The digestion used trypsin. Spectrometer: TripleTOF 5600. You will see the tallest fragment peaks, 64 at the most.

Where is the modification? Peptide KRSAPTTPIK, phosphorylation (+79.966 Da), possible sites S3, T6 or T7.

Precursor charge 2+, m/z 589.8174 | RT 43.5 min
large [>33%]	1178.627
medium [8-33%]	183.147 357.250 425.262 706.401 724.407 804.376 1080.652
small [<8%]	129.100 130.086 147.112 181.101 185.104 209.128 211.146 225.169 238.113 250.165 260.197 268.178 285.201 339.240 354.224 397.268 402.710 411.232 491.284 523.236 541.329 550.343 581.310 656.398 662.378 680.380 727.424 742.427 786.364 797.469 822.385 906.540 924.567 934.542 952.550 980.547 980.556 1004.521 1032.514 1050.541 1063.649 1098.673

b4 at 523.236, y6 at 656.398 and y7 at 727.424 can be explained by S3 but not by T6. b4 at 523.236, y6 at 656.398 and y7 at 727.424 can be matched with the modification on S3, but not with it on T7. Localized to S3: KRS(ph)APTTPIK.

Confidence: near certain
Peak annotations: 147.112 is y1 | 260.197 is y2 | 357.250 is y3 | 656.398 is y6 | 727.424 is y7 | 1050.541 is y9 | 285.201 is b2 | 523.236 is b4 | 822.385 is b7 | 1032.514 is b9 | 129.100 is y1-H2O | 130.086 is y1-NH3 | 339.240 is y3-H2O | 541.329 is y5-H2O | 952.550 is y9-H3PO4 | 268.178 is b2-NH3 | 354.224 is b3-H3PO4 | 425.262 is b4-H3PO4 | 724.407 is b7-H3PO4 | 804.376 is b7-H2O | 411.232 is b8-H3PO4++ | 934.542 is b9-H3PO4 | 1004.521 is a9 | 581.310 is parent-NH3++ | 1178.627 is parent